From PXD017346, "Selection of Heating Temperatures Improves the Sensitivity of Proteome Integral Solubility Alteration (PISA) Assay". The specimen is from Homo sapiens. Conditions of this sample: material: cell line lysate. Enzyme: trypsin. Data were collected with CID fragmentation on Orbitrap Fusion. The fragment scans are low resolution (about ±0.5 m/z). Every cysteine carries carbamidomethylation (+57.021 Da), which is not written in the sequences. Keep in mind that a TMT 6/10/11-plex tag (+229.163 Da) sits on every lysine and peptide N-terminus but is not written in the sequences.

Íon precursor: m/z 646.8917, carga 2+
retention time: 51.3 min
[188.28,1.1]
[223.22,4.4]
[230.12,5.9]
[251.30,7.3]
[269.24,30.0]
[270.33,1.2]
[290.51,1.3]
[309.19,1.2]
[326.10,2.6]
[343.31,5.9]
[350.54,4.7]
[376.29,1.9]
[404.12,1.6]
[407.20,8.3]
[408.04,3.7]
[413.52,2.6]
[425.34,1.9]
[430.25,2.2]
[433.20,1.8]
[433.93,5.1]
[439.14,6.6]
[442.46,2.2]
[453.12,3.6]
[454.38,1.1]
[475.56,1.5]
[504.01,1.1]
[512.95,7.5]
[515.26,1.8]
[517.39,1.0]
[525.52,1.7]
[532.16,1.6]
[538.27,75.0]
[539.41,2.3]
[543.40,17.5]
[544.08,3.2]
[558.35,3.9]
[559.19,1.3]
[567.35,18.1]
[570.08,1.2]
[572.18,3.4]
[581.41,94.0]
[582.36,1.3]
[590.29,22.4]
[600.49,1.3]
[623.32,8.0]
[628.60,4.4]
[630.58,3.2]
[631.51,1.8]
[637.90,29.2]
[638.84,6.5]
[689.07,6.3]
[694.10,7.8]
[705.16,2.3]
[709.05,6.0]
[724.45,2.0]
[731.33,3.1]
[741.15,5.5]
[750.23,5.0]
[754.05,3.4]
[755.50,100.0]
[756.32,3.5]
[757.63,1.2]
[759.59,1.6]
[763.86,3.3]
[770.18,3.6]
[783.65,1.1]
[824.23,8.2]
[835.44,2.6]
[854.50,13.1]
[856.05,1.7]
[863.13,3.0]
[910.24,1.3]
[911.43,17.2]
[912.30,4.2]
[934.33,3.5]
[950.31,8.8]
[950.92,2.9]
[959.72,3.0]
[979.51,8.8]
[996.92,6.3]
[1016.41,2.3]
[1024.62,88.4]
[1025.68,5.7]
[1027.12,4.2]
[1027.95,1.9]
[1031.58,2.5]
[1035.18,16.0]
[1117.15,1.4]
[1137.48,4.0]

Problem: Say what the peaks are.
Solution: b5 at 755.50; b9^2 at 581.41; b8 at 1024.62; y5 at 538.27; y2 at 269.24; precursor-18^2 at 637.90; b3 at 543.40; b7 at 911.43; b6 at 854.50; y9 at 950.31; y4 at 439.14; b1 at 343.31; b8 13C at 1025.68; b7 13C at 912.30; b5 13C at 756.32; y5 13C at 539.41; b2 at 430.25

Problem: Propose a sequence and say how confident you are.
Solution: ISIPDVGLHL - firm, 99%